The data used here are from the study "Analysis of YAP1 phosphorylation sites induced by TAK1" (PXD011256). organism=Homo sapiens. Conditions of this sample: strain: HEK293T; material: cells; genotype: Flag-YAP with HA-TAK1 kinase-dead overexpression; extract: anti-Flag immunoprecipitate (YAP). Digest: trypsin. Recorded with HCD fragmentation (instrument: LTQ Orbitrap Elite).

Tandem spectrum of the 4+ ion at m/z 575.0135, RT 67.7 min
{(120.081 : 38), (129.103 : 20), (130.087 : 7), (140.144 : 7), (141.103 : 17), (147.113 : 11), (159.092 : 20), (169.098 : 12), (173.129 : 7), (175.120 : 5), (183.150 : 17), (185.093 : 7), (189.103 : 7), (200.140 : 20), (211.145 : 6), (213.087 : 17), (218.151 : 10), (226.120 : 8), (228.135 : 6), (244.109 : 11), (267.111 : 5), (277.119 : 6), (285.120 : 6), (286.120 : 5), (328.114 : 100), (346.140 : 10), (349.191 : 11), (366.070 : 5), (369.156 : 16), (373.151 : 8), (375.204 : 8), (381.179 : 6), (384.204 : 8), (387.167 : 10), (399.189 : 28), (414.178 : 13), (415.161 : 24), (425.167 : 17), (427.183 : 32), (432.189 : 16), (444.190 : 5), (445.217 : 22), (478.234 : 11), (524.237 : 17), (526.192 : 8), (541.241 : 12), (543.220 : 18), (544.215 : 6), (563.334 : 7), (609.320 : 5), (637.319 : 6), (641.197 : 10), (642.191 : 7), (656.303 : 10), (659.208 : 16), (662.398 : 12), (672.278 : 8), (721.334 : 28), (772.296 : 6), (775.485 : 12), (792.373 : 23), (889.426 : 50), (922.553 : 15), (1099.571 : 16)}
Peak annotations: [(147.11, "y1"), (218.15, "y2"), (349.19, "y3"), (478.23, "y4"), (721.33, "y6"), (792.37, "y7"), (889.43, "y8"), (445.22, "y8 2+"), (1099.57, "y10"), (659.21, "b5"), (772.30, "b6"), (129.10, "y1-H2O"), (130.09, "y1-NH3"), (200.14, "y2-H2O"), (285.12, "b3-H3PO4"), (366.07, "b3-NH3"), (432.19, "b4-H3PO4"), (641.20, "b5-H2O"), (226.12, "int(PAG)"), (328.11, "int(PDD)"), (373.15, "int(GWE)"), (427.18, "int(PDDV)"), (444.19, "int(AGWE)"), (524.24, "int(PDDVP)"), (541.24, "int(PAGWE)"), (637.32, "int(PDDVPL)"), (120.08, "imm F"), (159.09, "imm W")]
Peptide matches:
1. QS(ph)SFEIPDDVPLPAGWEMAK - 0.65
2. QSS(ph)FEIPDDVPLPAGWEMAK - 0.35
These differ only in where the modification sits.
Organism: Homo sapiens